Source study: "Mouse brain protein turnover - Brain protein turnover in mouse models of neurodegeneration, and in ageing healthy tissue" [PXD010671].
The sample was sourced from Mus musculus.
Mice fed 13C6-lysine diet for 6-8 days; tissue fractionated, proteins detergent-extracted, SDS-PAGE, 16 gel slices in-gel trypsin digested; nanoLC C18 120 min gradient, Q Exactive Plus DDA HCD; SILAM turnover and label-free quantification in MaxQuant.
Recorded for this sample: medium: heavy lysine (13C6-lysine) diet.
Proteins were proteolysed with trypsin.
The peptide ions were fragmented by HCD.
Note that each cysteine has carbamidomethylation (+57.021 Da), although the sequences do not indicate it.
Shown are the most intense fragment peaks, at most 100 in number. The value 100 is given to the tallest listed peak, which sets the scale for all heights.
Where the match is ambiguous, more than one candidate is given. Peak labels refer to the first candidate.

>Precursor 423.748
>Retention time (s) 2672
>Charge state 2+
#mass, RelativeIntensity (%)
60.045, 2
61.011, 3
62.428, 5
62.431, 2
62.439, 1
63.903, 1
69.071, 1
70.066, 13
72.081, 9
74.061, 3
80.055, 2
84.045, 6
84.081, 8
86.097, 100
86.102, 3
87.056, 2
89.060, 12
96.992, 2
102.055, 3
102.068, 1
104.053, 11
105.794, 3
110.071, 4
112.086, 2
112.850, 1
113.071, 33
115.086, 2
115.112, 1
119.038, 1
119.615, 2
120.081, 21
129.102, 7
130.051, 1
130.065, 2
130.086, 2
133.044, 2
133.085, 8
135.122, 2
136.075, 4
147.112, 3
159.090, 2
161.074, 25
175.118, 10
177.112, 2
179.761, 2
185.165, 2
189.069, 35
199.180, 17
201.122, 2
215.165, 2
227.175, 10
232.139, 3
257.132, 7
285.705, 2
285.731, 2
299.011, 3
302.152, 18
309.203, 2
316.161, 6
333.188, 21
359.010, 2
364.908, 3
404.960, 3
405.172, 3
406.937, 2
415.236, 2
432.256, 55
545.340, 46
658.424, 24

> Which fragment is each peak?
175.118 (y1), 232.139 (y2), 333.188 (y3), 432.256 (y4), 545.340 (y5), 658.424 (y6), 189.069 (b2), 302.152 (b3), 415.236 (b4), 316.161 (y3-17), 161.074 (a2), 199.180 (internal-LL-28), 201.122 (internal-VT), 227.175 (internal-LL), 72.081 (immonium V), 74.061 (immonium T), 86.097 (immonium L/I), 104.053 (immonium M), 112.086 (immonium R-17)

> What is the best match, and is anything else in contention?
  GMLLVTGR (confident)